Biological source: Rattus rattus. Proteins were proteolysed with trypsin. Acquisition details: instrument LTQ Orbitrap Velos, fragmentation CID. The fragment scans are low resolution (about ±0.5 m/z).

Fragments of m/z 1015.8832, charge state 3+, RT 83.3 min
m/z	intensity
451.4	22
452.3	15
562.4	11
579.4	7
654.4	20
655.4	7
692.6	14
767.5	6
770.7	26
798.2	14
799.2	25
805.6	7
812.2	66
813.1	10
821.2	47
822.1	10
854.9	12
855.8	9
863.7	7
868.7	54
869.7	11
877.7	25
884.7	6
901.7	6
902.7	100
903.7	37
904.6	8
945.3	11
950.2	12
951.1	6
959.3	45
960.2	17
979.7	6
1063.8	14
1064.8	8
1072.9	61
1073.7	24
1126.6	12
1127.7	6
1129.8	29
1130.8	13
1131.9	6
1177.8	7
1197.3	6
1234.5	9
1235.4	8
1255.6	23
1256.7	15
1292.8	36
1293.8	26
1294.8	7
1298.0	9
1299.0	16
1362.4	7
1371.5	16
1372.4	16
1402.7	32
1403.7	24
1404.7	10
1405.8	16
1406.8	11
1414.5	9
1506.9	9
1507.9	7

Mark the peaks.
[(451.4, "y1 +K(itraq8)"), (579.4, "y2 +Q"), (692.6, "y3 +L"), (805.6, "y4 +L"), (902.7, "y5 +P"), (1129.8, "y7 +LN"), (1292.8, "y8 +Y"), (1405.8, "y9 +I"), (1506.9, "y10 +T"), (798.2, "y17^3"), (654.4, "b3 +(itraq8)-FSD"), (767.5, "b4 +L"), (1126.6, "b7 +TEE"), (1255.6, "b8 +E"), (1402.7, "b9 +F"), (770.7, "b10^2 +H"), (821.2, "b11^2 +T"), (877.7, "b12^2 +I"), (959.3, "b13^2 +Y"), (1072.9, "b15^2 +LN"), (1177.8, "b17^2 +PL"), (1234.5, "b18^2 +L"), (562.4, "y2-NH3"), (884.7, "y5-H2O"), (812.2, "b11-H2O^2"), (950.2, "b13-H2O^2"), (1298.0, "y19^2 or b19^2"), (655.4, "b3+i"), (903.7, "y5+i"), (1127.7, "b7+i"), (1130.8, "y7+i"), (1256.7, "b8+i"), (1293.8, "y8+i"), (1403.7, "b9+i"), (1406.8, "y9+i"), (1507.9, "y10+i")]

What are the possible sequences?
(itraq8)-FSDLTEEEFHTIYLNPLLQK(itraq8) (99%)